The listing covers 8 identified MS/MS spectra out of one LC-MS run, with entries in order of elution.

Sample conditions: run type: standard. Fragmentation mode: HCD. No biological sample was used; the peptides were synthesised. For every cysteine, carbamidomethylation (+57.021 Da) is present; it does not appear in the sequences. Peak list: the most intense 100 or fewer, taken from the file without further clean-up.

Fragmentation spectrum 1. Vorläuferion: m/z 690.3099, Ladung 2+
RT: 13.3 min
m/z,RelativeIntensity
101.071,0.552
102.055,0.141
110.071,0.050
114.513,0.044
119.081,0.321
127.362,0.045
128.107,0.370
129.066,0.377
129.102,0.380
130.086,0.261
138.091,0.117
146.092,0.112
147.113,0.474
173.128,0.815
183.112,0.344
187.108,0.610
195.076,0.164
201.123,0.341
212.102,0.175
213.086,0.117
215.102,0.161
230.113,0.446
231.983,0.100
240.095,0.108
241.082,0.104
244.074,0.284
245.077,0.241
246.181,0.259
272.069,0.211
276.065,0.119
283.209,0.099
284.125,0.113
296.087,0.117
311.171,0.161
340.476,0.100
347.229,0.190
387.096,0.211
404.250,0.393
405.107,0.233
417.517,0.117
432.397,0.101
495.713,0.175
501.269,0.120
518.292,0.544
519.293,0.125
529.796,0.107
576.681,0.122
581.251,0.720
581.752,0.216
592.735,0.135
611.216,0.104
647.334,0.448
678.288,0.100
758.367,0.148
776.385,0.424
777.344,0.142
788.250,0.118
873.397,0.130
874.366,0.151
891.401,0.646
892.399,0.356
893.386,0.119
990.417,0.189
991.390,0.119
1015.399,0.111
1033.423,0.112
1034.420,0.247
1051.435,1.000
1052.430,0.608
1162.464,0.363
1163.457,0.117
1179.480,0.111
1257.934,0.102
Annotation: 147.11 [y1 +K]; 246.18 [y2 +V]; 347.23 [y3 +T]; 404.25 [y4 +G]; 518.29 [y5 +N]; 647.33 [y6 +E]; 776.39 [y7 +E]; 891.40 [y8 +D]; 1051.44 [y9 +C]; 1179.48 [y10 +Q]; 201.12 [b2 +VT]; 129.10 [y1-H2O]; 130.09 [y1-NH3]; 501.27 [y5-NH3]; 758.37 [y7-H2O]; 873.40 [y8-H2O]; 1033.42 [y9-H2O]; 1162.46 [y10-NH3]; 581.25 [y10-H2O²⁺]; 183.11 [b2-H2O]; 311.17 [b3-H2O]; 173.13 [a2]; 212.10 [int. TQ-H2O]; 230.11 [int. TQ]; 245.08 [int. DE]; 276.07 [int. CD]; 387.10 [int. CDE-H2O]; 405.11 [int. CDE]; 101.07 [imm Q]; 102.06 [imm E]; 519.29 [y5+i]; 581.75 [y10-H2O²⁺+i]; 892.40 [y8+i]; 1052.43 [y9+i]; 1163.46 [y10-NH3+i]
Call: VTQCDEENGTVK
Certainty: confident, 99%

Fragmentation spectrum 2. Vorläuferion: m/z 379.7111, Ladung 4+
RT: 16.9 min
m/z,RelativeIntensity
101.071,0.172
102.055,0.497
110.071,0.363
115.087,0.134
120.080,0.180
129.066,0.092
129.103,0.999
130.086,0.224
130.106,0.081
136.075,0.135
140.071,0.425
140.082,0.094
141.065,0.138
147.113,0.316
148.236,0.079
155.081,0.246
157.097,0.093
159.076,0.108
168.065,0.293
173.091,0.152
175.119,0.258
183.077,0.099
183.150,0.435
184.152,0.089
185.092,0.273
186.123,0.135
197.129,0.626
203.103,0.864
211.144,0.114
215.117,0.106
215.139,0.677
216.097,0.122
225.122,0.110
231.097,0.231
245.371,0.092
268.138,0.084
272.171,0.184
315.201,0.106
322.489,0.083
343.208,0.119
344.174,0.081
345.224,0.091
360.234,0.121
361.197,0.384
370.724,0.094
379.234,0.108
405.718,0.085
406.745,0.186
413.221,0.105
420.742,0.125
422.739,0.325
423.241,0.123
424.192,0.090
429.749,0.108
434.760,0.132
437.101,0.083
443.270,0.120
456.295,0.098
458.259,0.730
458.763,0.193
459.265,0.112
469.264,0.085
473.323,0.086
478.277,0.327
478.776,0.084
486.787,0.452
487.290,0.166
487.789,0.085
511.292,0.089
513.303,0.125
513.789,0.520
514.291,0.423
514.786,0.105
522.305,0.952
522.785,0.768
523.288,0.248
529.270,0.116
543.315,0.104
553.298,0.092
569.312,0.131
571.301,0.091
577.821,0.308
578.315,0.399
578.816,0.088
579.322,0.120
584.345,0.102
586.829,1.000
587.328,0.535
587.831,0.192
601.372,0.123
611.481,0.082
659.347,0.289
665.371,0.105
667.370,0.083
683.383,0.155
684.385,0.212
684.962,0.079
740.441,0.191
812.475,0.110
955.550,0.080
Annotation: 147.11 [y1 +K]; 360.23 [y3 +RG]; 473.32 [y4 +L]; 601.37 [y5 +Q]; 443.27 [y7²⁺ +QR]; 486.79 [y8²⁺ +S]; 522.31 [y9²⁺ +A]; 586.83 [y10²⁺ +E]; 231.10 [b2 +TE]; 129.10 [y1-H2O]; 130.09 [y1-NH3]; 186.12 [y2-H2O]; 343.21 [y3-NH3]; 456.30 [y4-NH3]; 584.35 [y5-NH3]; 740.44 [y6-NH3]; 370.72 [y6-NH3²⁺]; 434.76 [y7-NH3²⁺]; 955.55 [y8-NH3]; 478.28 [y8-NH3²⁺]; 513.30 [y9-H2O²⁺]; 513.79 [y9-NH3²⁺]; 577.82 [y10-H2O²⁺]; 578.32 [y10-NH3²⁺]; 203.10 [a2]; 413.22 [int. QRQ]; 101.07 [imm Q]; 102.06 [imm E]; 130.11 [y1-H2O+i]; 478.78 [y8-NH3²⁺+i]; 487.29 [y8²⁺+i]; 487.79 [y8²⁺+2i]; 514.29 [y9-NH3²⁺+i]; 578.82 [y10-NH3²⁺+i]; 579.32 [y10-NH3²⁺+2i]; 587.33 [y10²⁺+i]; 587.83 [y10²⁺+2i]
Call: TELEASQRQLRGK
Certainty: confident, 99%

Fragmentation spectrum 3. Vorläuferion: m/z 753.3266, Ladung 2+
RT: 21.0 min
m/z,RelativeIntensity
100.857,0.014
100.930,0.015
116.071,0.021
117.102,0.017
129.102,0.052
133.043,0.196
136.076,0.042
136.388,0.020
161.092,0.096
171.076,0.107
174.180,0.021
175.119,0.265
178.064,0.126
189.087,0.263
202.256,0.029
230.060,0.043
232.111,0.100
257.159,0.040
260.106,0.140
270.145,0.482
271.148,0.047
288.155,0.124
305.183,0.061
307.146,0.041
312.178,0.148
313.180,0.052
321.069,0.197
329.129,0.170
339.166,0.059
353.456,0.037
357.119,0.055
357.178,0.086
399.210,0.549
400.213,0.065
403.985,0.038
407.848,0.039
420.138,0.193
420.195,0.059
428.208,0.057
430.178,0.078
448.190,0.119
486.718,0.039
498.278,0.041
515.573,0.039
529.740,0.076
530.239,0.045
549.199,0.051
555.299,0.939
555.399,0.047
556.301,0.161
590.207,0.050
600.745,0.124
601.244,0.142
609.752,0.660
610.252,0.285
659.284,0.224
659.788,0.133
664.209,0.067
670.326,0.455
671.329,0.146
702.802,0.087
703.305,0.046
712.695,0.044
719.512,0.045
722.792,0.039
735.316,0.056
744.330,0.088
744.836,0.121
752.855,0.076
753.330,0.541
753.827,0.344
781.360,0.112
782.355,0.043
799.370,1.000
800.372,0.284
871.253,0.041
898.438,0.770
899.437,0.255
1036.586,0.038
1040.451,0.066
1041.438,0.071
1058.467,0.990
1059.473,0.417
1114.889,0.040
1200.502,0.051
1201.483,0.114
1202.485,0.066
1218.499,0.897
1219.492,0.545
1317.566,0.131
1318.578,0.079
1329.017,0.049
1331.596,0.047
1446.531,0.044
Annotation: 175.12 [y1 +R]; 312.18 [y2 +H]; 399.21 [y3 +S]; 498.28 [y4 +V]; 555.30 [y5 +G]; 670.33 [y6 +D]; 799.37 [y7 +E]; 898.44 [y8 +V]; 1058.47 [y9 +C]; 529.74 [y9²⁺]; 1218.50 [y10 +C]; 609.75 [y10²⁺]; 1317.57 [y11 +V]; 659.28 [y11²⁺]; 702.80 [y12²⁺ +S]; 189.09 [b2 +TS]; 288.16 [b3 +V]; 448.19 [b4 +C]; 781.36 [y7-H2O]; 1040.45 [y9-H2O]; 1041.44 [y9-NH3]; 600.75 [y10-H2O²⁺]; 601.24 [y10-NH3²⁺]; 171.08 [b2-H2O]; 270.15 [b3-H2O]; 430.18 [b4-H2O]; 590.21 [b5-H2O]; 161.09 [a2]; 753.33 [p²⁺]; 232.11 [int. VC-CO]; 260.11 [int. VC]; 321.07 [int. CC]; 420.14 [int. VCC]; 133.04 [imm C(cam)]; 271.15 [b3-H2O+i]; 313.18 [y2+i]; 400.21 [y3+i]; 530.24 [y9²⁺+i]; 556.30 [y5+i]; 610.25 [y10²⁺+i]; 659.79 [y11²⁺+i]; 671.33 [y6+i]; 703.31 [y12²⁺+i]; 753.83 [p²⁺+i]; 800.37 [y7+i]; 899.44 [y8+i]; 1059.47 [y9+i]; 1219.49 [y10+i]; 1318.58 [y11+i]
Call: TSVCCVEDGVSHR
Certainty: confident, 99%

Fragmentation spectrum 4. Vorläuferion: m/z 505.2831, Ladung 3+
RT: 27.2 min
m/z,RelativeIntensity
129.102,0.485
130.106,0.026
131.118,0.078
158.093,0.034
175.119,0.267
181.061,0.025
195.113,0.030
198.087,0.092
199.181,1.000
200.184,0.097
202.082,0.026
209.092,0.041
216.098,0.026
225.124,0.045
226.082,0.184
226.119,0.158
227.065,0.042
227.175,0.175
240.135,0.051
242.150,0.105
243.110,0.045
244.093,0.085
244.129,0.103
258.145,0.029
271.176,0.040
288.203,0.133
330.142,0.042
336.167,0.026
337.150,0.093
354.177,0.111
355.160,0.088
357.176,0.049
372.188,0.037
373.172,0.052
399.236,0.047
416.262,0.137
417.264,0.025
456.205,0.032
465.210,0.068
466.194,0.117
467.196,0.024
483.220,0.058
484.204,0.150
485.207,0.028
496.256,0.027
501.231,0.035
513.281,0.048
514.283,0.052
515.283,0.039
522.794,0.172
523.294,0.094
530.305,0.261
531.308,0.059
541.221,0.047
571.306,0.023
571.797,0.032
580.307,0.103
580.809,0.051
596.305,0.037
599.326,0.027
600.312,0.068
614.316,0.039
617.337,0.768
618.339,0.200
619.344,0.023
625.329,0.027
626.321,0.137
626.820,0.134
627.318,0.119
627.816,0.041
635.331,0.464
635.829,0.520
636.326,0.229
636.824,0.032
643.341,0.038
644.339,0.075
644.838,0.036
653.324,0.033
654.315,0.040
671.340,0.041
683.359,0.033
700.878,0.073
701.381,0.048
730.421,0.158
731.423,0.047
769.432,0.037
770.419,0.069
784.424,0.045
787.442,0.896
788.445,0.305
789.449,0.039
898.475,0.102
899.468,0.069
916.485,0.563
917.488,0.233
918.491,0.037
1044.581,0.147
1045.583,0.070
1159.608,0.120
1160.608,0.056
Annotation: 175.12 [y1 +R]; 288.20 [y2 +L]; 416.26 [y3 +Q]; 530.31 [y4 +N]; 617.34 [y5 +S]; 730.42 [y6 +L]; 787.44 [y7 +G]; 916.49 [y8 +E]; 1044.58 [y9 +K]; 522.79 [y9²⁺]; 1159.61 [y10 +D]; 580.31 [y10²⁺]; 644.34 [y11²⁺ +Q]; 700.88 [y12²⁺ +L]; 227.18 [b2 +LL]; 784.42 [b7]; 158.09 [y1-NH3]; 271.18 [y2-NH3]; 399.24 [y3-NH3]; 513.28 [y4-NH3]; 599.33 [y5-H2O]; 600.31 [y5-NH3]; 769.43 [y7-H2O]; 770.42 [y7-NH3]; 898.48 [y8-H2O]; 514.28 [y9-NH3²⁺]; 571.31 [y10-H2O²⁺]; 571.80 [y10-NH3²⁺]; 635.33 [y11-H2O²⁺]; 635.83 [y11-NH3²⁺]; 199.18 [a2]; 202.08 [int. SN]; 216.10 [int. QD-CO]; 240.14 [int. KE-H2O]; 242.15 [int. LQ]; 243.11 [int. NQ]; 244.09 [int. QD]; 244.13 [int. DK]; 258.15 [int. KE]; 330.14 [int. SNQ]; 355.16 [int. DKE-H2O]; 357.18 [int. LQD]; 372.19 [int. QDK]; 373.17 [int. DKE]; 501.23 [int. QDKE]; 200.18 [a2+i]; 417.26 [y3+i]; 523.29 [y9²⁺+i]; 531.31 [y4+i]; 580.81 [y10²⁺+i]; 618.34 [y5+i]; 619.34 [y5+2i]; 636.33 [y11-NH3²⁺+i]; 636.82 [y11-NH3²⁺+2i]; 644.84 [y11²⁺+i]; 701.38 [y12²⁺+i]; 731.42 [y6+i]; 788.45 [y7+i]; 789.45 [y7+2i]; 917.49 [y8+i]; 918.49 [y8+2i]; 1045.58 [y9+i]; 1160.61 [y10+i]
Call: LLQDKEGLSNQLR
Certainty: confident, 99%

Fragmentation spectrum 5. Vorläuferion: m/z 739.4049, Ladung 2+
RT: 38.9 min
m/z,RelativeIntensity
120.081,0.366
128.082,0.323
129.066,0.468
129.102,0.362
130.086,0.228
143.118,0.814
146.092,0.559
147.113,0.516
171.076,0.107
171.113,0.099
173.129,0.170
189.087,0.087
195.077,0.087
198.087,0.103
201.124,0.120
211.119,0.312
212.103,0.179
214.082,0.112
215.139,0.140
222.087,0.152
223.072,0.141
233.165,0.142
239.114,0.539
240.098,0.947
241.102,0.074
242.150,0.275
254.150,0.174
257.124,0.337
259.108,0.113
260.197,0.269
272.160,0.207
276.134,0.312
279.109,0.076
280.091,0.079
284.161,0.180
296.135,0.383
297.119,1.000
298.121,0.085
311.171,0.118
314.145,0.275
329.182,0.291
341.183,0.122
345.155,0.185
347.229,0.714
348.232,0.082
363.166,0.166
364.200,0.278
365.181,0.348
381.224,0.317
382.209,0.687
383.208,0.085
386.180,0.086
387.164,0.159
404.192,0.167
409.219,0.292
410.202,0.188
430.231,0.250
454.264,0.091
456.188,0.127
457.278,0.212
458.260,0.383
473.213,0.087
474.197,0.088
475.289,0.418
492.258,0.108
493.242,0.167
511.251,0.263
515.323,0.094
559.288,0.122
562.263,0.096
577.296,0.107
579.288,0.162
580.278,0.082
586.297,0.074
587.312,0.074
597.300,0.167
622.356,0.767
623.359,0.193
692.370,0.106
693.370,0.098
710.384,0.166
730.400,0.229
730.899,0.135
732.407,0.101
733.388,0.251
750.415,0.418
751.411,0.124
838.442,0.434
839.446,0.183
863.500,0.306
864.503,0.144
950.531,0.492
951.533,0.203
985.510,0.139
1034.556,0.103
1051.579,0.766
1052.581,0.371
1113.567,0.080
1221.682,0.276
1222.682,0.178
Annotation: 147.11 [y1 +K]; 260.20 [y2 +L]; 347.23 [y3 +S]; 475.29 [y4 +Q]; 622.36 [y5 +F]; 750.42 [y6 +Q]; 863.50 [y7 +L]; 950.53 [y8 +S]; 1051.58 [y9 +T]; 1221.68 [y11 +GI]; 257.12 [b2 +QQ]; 314.15 [b3 +G]; 129.10 [y1-H2O]; 130.09 [y1-NH3]; 457.28 [y4-H2O]; 458.26 [y4-NH3]; 732.41 [y6-H2O]; 733.39 [y6-NH3]; 1034.56 [y9-NH3]; 239.11 [b2-H2O]; 240.10 [b2-NH3]; 296.14 [b3-H2O]; 297.12 [b3-NH3]; 409.22 [b4-H2O]; 410.20 [b4-NH3]; 511.25 [b5-NH3]; 597.30 [b6-H2O]; 710.38 [b7-H2O]; 838.44 [b8-H2O]; 985.51 [b9-H2O]; 1113.57 [b10-H2O]; 730.40 [p-H2O²⁺]; 143.12 [int. GI-CO]; 171.08 [int. TS-H2O]; 171.11 [int. GI]; 173.13 [int. SL-CO]; 189.09 [int. TS]; 201.12 [int. SL]; 215.14 [int. IT]; 242.15 [int. LQ]; 254.15 [int. GIT-H2O]; 272.16 [int. GIT]; 276.13 [int. QF]; 311.17 [int. SLQ-H2O]; 329.18 [int. SLQ]; 345.16 [int. FQS-H2O]; 363.17 [int. FQS]; 404.19 [int. QFQ]; 430.23 [int. TSLQ]; 120.08 [imm F]; 241.10 [b2-NH3+i]; 298.12 [b3-NH3+i]; 348.23 [y3+i]; 623.36 [y5+i]; 730.90 [p-H2O²⁺+i]; 839.45 [b8-H2O+i]; 864.50 [y7+i]; 951.53 [y8+i]; 1052.58 [y9+i]; 1222.68 [y11+i]
Call: QQGITSLQFQSLK
Certainty: confident, 99%

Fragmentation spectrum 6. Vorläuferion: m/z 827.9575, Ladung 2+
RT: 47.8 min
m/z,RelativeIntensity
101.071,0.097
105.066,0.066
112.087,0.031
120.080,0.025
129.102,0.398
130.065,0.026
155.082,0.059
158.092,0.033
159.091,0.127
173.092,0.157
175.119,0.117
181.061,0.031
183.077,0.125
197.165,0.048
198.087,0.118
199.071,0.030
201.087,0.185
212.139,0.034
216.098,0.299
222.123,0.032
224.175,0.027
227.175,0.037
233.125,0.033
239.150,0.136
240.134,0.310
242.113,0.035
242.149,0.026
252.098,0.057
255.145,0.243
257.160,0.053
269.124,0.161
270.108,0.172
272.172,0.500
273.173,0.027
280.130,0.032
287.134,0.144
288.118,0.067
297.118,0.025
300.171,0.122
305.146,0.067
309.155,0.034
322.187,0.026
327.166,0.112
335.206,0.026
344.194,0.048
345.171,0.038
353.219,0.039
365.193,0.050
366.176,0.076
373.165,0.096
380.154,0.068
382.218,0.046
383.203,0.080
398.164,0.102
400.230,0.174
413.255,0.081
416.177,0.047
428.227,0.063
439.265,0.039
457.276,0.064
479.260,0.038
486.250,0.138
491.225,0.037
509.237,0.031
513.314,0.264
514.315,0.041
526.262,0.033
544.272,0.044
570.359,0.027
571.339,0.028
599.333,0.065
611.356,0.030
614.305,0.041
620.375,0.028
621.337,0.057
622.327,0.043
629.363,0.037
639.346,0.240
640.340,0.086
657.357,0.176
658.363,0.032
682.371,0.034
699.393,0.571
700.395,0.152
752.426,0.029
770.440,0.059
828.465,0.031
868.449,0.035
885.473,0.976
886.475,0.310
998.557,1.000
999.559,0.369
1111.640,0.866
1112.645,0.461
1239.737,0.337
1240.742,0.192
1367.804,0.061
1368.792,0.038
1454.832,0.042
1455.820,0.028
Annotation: 175.12 [y1 +R]; 272.17 [y2 +P]; 400.23 [y3 +Q]; 513.31 [y4 +L]; 699.39 [y5 +W]; 885.47 [y6 +W]; 998.56 [y7 +L]; 1111.64 [y8 +L]; 1239.74 [y9 +K]; 620.38 [y9²⁺]; 1367.80 [y10 +Q]; 1454.83 [y11 +S]; 201.09 [b2 +EA]; 288.12 [b3 +S]; 416.18 [b4 +Q]; 544.27 [b5 +K]; 657.36 [b6 +L]; 770.44 [b7 +L]; 158.09 [y1-NH3]; 255.15 [y2-NH3]; 382.22 [y3-H2O]; 383.20 [y3-NH3]; 682.37 [y5-NH3]; 868.45 [y6-NH3]; 183.08 [b2-H2O]; 270.11 [b3-H2O]; 398.16 [b4-H2O]; 526.26 [b5-H2O]; 639.35 [b6-H2O]; 752.43 [b7-H2O]; 173.09 [a2]; 629.36 [a6]; 198.09 [int. SQ-H2O]; 216.10 [int. SQ]; 227.18 [int. LL]; 242.15 [int. LQ]; 257.16 [int. QK]; 269.12 [int. ASQ-H2O]; 287.13 [int. ASQ]; 300.17 [int. LW]; 344.19 [int. SQK]; 345.17 [int. WW-CO]; 373.17 [int. WW]; 413.26 [int. LLW]; 428.23 [int. WLQ]; 457.28 [int. SQKL]; 486.25 [int. LWW]; 599.33 [int. LLWW]; 614.31 [int. WWLQ]; 101.07 [imm Q]; 112.09 [imm R-NH3]; 159.09 [imm W]; 273.17 [y2+i]; 514.32 [y4+i]; 658.36 [b6+i]; 700.40 [y5+i]; 886.48 [y6+i]; 999.56 [y7+i]; 1112.65 [y8+i]; 1240.74 [y9+i]
Call: EASQKLLWWLQPR
Certainty: confident, 99%

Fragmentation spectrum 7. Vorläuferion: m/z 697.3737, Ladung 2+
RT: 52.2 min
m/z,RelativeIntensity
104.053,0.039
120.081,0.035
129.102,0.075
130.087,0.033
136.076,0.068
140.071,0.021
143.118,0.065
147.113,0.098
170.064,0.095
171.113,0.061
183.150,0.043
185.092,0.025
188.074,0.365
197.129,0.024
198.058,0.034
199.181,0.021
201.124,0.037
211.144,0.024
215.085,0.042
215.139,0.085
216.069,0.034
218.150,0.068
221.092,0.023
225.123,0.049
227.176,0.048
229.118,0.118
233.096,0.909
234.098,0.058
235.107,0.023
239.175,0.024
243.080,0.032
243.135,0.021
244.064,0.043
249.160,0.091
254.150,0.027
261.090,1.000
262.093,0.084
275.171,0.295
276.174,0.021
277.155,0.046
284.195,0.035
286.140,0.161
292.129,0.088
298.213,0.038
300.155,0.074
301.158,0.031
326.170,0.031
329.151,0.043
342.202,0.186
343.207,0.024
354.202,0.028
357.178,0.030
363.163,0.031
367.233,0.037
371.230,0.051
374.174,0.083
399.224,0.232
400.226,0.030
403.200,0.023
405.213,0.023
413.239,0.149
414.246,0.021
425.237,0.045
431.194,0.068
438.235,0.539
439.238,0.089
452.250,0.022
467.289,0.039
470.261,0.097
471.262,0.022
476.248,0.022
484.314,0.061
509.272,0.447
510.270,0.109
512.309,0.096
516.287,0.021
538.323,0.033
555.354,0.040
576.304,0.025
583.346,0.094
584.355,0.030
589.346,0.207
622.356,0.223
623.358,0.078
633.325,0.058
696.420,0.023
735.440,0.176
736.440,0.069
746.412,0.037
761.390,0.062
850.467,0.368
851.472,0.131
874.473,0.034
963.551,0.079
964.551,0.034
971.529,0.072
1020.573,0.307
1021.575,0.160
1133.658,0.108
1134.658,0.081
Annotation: 147.11 [y1 +K]; 218.15 [y2 +A]; 275.17 [y3 +G]; 438.24 [y4 +Y]; 509.27 [y5 +A]; 622.36 [y6 +L]; 735.44 [y7 +L]; 850.47 [y8 +D]; 963.55 [y9 +I]; 1020.57 [y10 +G]; 1133.66 [y11 +L]; 261.09 [b2 +ME]; 374.17 [b3 +L]; 431.19 [b4 +G]; 129.10 [y1-H2O]; 130.09 [y1-NH3]; 201.12 [y2-NH3]; 243.08 [b2-H2O]; 233.10 [a2]; 403.20 [a4]; 143.12 [int. LG-CO]; 171.11 [int. LG]; 199.18 [int. LL-CO]; 215.14 [int. EL-CO]; 221.09 [int. YG]; 225.12 [int. EL-H2O]; 227.18 [int. LL]; 229.12 [int. ID]; 235.11 [int. AY]; 243.14 [int. EL]; 284.20 [int. LGI]; 286.14 [int. GID]; 292.13 [int. AYG]; 298.21 [int. LLA]; 300.16 [int. ELG]; 342.20 [int. IDL]; 399.22 [int. LGID]; 405.21 [int. LAYG]; 413.24 [int. ELGI]; 104.05 [imm M]; 136.08 [imm Y]; 234.10 [a2+i]; 262.09 [b2+i]; 276.17 [y3+i]; 301.16 [int. ELG+i]; 343.21 [int. IDL+i]; 400.23 [int. LGID+i]; 414.25 [int. ELGI+i]; 439.24 [y4+i]; 623.36 [y6+i]; 736.44 [y7+i]; 851.47 [y8+i]; 964.55 [y9+i]; 1021.58 [y10+i]; 1134.66 [y11+i]
Call: MELGIDLLAYGAK
Certainty: confident, 99%

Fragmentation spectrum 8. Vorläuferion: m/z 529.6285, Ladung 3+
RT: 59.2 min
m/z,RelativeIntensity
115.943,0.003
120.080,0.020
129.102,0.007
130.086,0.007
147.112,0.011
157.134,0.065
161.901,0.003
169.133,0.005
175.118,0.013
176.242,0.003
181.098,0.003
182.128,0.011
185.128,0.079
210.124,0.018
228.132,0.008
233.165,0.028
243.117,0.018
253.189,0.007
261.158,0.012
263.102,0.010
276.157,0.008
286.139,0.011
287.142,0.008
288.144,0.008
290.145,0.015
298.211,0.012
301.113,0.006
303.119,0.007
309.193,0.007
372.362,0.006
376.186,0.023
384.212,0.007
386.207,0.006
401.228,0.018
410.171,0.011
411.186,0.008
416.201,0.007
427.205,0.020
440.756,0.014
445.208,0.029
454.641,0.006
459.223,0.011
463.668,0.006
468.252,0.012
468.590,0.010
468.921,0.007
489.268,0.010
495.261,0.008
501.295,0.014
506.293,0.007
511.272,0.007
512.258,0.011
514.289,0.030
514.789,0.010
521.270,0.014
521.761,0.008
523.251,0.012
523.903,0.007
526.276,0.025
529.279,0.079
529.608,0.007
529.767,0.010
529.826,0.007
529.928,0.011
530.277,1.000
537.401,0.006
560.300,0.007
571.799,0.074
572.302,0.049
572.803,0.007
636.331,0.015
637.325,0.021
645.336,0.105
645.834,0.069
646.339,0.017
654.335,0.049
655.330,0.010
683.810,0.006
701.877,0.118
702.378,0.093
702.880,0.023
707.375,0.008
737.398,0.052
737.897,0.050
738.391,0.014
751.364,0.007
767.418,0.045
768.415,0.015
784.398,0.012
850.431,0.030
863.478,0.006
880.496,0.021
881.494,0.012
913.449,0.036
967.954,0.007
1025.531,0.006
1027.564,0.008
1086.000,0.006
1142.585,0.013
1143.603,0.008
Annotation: 175.12 [y1 +R]; 290.15 [y2 +D]; 427.21 [y3 +H]; 526.28 [y4 +V]; 654.34 [y5 +Q]; 767.42 [y6 +L]; 384.21 [y6²⁺]; 880.50 [y7 +L]; 440.76 [y7²⁺]; 1027.56 [y8 +F]; 514.29 [y8²⁺]; 1142.59 [y9 +D]; 571.80 [y9²⁺]; 645.34 [y10²⁺ +F]; 701.88 [y11²⁺ +L]; 468.25 [y11³⁺]; 737.40 [y12²⁺ +A]; 185.13 [b2 +LA]; 298.21 [b3 +L]; 560.30 [b5 +FD]; 707.38 [b6 +F]; 410.17 [y3-NH3]; 636.33 [y5-H2O]; 863.48 [y7-NH3]; 157.13 [a2]; 228.13 [int. QV]; 233.17 [int. LF-CO]; 261.16 [int. LF]; 263.10 [int. FD]; 376.19 [int. LFD]; 489.27 [int. DFLL]; 523.25 [int. LFDF]; 120.08 [imm F]; 468.59 [y11³⁺+i]; 468.92 [y11³⁺+2i]; 514.79 [y8²⁺+i]; 572.30 [y9²⁺+i]; 572.80 [y9²⁺+2i]; 645.83 [y10²⁺+i]; 646.34 [y10²⁺+2i]; 702.38 [y11²⁺+i]; 702.88 [y11²⁺+2i]; 737.90 [y12²⁺+i]; 768.42 [y6+i]; 881.49 [y7+i]
Call: LALFDFLLQVHDR
Certainty: confident, 99%